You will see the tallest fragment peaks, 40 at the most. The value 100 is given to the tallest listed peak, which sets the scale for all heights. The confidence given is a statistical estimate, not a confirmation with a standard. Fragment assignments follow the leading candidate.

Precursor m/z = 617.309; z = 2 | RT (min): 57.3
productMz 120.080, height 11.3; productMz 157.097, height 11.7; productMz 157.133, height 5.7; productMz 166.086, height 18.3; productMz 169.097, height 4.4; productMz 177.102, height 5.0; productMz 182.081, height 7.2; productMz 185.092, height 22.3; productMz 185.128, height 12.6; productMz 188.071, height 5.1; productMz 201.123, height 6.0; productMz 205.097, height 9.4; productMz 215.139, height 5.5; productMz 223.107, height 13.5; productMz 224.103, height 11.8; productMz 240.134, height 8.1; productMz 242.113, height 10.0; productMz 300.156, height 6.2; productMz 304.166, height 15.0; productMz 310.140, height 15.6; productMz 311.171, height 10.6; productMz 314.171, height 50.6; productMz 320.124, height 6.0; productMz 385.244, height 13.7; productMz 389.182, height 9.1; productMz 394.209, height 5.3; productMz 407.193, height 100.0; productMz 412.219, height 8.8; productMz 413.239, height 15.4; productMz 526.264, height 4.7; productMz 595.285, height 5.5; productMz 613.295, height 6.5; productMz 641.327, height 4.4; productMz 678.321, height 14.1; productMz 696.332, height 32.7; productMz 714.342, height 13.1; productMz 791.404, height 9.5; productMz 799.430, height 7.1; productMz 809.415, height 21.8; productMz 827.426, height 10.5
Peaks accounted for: 166.086 = y1, 223.107 = y2, 310.140 = y3, 407.193 = y4, 169.097 = b2, 240.134 = b3, 311.171 = b4, 412.219 = b5, 526.264 = b7, 613.295 = b8, 714.342 = b9, 827.426 = b10, 205.097 = y2-H2O, 389.182 = y4-H2O, 394.209 = b5-H2O, 595.285 = b8-H2O, 696.332 = b9-H2O, 809.415 = b10-H2O, 799.430 = a10, 157.097 = internal PS-CO, 185.092 = internal PS, 215.139 = internal TL, 224.103 = internal PSG-H2O, 242.113 = internal PSG, 120.080 = imm. F
Call: PAAATGGSTLPSGF
How sure: 0.99
Competing matches: none in contention
Modified residues: none | Formula: C54H84N14O19 | Theoretical neutral mass: 1232.6037 Da | Source protein: Myelin and lymphocyte protein (MAL, P21145) | Protein positions: 3-16

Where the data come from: The sample analysed here came from Homo sapiens. Enzyme: chymotrypsin. These are HCD spectra acquired on Orbitrap Eclipse.